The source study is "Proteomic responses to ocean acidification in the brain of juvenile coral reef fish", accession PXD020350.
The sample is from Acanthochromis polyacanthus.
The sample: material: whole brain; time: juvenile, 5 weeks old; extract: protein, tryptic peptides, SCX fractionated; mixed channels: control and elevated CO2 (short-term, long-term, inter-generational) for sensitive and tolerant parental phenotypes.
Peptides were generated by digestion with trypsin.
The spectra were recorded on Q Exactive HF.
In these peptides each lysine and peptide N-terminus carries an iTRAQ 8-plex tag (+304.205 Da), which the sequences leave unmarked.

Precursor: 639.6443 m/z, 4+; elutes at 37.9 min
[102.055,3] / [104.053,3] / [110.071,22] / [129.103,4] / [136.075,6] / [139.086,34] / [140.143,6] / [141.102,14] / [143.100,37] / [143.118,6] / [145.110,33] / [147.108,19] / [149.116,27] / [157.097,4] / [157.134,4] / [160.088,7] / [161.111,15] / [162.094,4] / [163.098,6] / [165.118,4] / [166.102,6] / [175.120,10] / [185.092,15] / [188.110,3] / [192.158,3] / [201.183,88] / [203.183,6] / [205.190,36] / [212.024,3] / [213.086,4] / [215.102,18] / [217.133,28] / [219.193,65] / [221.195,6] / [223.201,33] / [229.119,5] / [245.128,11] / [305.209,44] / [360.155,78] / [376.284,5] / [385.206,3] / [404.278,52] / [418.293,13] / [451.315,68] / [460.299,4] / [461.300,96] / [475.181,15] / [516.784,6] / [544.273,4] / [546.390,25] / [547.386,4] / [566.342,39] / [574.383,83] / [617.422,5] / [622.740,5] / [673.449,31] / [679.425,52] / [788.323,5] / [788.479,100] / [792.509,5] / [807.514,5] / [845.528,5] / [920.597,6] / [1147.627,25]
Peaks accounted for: y1 (451.32); y2 (566.34); y3 (679.43); b1 (404.28); b2 (461.30); b3 (574.38); b4 (673.45); b5 (788.48); b8 (1147.63); a1 (376.28); a3 (546.39); internal DP-CO (185.09); internal DP (213.09); internal VD (215.10); internal PF-CO (217.13); internal DL (229.12); internal PF (245.13); internal DPF (360.16); internal GIVD (385.21); internal DPFD (475.18); internal PFDLA (544.27); internal ALK (617.42); tag ion (305.21)
Top hit: VGIVDPFDLALKLDK
Confidence: 98%
Lower-ranked matches: none in contention
PTMs: only the fixed ones; Monoisotopic mass: 2554.5502 Da; Bond coverage: 9 of 14; Protein match: Arsenite methyltransferase (A0A3Q1GGK5); Protein's organism: Acanthochromis polyacanthus